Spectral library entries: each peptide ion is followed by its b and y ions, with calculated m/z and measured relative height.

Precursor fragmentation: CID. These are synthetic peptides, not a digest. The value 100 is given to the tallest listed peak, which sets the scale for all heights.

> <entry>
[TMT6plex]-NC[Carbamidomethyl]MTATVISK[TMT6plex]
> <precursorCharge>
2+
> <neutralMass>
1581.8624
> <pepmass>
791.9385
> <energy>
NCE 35
"Peak m/z","Abund [%]","Annotation"
"344.213","22","b1"
"376.276","95","y1"
"463.308","100","y2"
"504.244","42","b2"
"540.320","4","y8^2"
"576.392","85","y3"
"635.284","54","b3"
"675.460","63","y4"
"736.332","60","b4"
"776.508","63","y5"
"807.369","41","b5"
"847.545","50","y6"
"908.417","52","b6"
"948.593","53","y7"
"1007.485","74","b7"
"1079.633","22","y8"
"1120.569","69","b8"
"1207.601","47","b9"
"1239.664","29","y9"

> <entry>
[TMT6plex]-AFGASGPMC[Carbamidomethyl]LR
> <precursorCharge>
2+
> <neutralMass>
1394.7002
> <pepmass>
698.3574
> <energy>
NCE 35
"Peak m/z","Abund [%]","Annotation"
"288.203","5","y2"
"301.207","58","b1"
"367.178","3","y6^2"
"446.212","2","y8^2"
"448.276","54","b2"
"474.723","7","y9^2"
"505.297","33","b3"
"548.257","14","y10^2"
"576.334","53","b4"
"579.274","1","y4"
"663.366","44","b5"
"676.327","19","y5"
"720.388","48","b6"
"733.348","34","y6"
"817.441","5","b7"
"820.380","40","y7"
"891.418","20","y8"
"948.481","100","b8"
"1095.507","92","y10"
"1108.512","29","b9"
"1221.596","27","b10"

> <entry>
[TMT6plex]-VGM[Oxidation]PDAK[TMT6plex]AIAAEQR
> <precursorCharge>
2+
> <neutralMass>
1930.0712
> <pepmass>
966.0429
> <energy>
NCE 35
"Peak m/z","Abund [%]","Annotation"
"303.178","17","y2"
"329.239","9","b1"
"386.260","11","b2"
"432.220","3","y3"
"503.257","5","y4"
"533.295","8","b3"
"558.340","2","y8^2"
"574.294","12","y5"
"593.859","29","y9^2"
"679.399","2","b9^2"
"687.378","8","y6"
"699.899","7","y11^2"
"714.918","1","b10^2"
"745.375","42","b5"
"750.436","1","b11^2"
"758.416","11","y7"
"773.416","2","y12^2"
"801.927","5","y13^2"
"814.958","4","b12^2"
"816.412","5","b6"
"878.987","5","b13^2"
"1115.673","6","y8"
"1173.670","3","b7"
"1186.711","100","y9"
"1244.707","3","b8"
"1301.737","2","y10"
"1357.791","4","b9"
"1398.790","25","y11"
"1428.828","3","b10"
"1499.866","1","b11"
"1545.826","1","y12"
"1602.847","4","y13"
"1628.908","10","b12"
"1756.967","3","b13"

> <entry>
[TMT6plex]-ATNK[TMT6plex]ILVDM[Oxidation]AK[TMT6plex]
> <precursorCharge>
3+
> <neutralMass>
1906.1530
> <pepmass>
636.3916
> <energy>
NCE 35
"Peak m/z","Abund [%]","Annotation"
"376.276","57","y1"
"437.282","14","b4^2"
"493.824","29","b5^2"
"550.366","43","b6^2"
"594.348","29","y3"
"599.900","57","b7^2"
"657.413","100","b8^2"
"709.375","14","y4"

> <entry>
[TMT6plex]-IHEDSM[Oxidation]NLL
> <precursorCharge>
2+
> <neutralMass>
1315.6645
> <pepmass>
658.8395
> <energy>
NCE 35
"Peak m/z","Abund [%]","Annotation"
"479.729","2","b6^2"
"480.313","2","b2"
"536.750","52","b7^2"
"593.296","100","y5"
"609.356","3","b3"
"724.383","3","b4"
"811.415","1","b5"
"958.450","3","b6"

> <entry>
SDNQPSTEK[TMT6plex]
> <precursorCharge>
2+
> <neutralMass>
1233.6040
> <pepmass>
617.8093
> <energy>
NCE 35
"Peak m/z","Abund [%]","Annotation"
"317.109","3","b3"
"376.276","17","y1"
"395.729","2","y5^2"
"445.168","38","b4"
"459.758","3","y6^2"
"505.318","11","y2"
"516.780","10","y7^2"
"542.221","3","b5"
"574.293","4","y8^2"
"606.366","5","y3"
"629.253","2","b6"
"693.398","4","y4"
"730.300","4","b7"
"790.451","100","y5"
"859.343","4","b8"
"918.509","2","y6"

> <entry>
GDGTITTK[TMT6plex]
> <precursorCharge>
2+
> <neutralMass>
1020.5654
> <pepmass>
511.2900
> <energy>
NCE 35
"Peak m/z","Abund [%]","Annotation"
"230.077","4","b3"
"331.125","8","b4"
"346.231","2","y4^2"
"376.276","44","y1"
"396.755","4","y5^2"
"425.266","6","y6^2"
"444.209","34","b5"
"477.323","36","y2"
"482.779","5","y7^2"
"545.257","11","b6"
"578.371","100","y3"
"646.304","13","b7"
"691.455","18","y4"
"792.503","2","y5"